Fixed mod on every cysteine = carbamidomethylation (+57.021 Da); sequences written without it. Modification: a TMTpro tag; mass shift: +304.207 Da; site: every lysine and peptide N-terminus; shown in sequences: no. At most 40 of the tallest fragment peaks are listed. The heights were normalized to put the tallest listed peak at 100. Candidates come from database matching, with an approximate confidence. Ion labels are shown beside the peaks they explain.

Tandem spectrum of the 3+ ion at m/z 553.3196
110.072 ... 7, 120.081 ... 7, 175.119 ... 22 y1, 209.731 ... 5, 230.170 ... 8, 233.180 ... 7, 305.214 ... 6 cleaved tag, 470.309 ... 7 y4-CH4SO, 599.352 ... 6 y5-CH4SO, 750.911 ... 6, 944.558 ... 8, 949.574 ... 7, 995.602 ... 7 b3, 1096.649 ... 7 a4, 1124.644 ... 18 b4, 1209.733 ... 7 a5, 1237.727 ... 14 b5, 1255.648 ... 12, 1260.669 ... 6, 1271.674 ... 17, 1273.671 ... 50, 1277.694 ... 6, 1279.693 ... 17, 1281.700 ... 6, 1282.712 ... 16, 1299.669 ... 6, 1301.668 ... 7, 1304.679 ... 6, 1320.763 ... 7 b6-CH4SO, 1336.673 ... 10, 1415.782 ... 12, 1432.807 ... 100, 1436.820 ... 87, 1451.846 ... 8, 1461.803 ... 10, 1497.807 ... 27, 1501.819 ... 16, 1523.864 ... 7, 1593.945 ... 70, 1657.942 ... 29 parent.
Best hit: EKEELM(ox)VR - strong, 90%
Molecular formula: C59[13C]14H126N14[15N]4O22S
Calculated monoisotopic mass: 1656.9366 Da
Cleavages seen: 4 of 7
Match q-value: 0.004

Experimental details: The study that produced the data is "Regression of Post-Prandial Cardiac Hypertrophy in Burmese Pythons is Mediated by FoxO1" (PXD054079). Organism of origin: Python bivittatus. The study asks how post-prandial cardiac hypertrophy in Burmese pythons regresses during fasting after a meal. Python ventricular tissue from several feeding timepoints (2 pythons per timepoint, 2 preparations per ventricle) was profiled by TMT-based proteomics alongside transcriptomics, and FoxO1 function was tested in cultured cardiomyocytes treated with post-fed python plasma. Conditions of this sample: material: heart ventricle tissue; mixed: pooled feeding timepoints (TMT multiplex). Digested with trypsin. The instrument used was Q Exactive HF-X. Where isotope peaks gave a fragment's charge, it was converted to its singly charged m/z.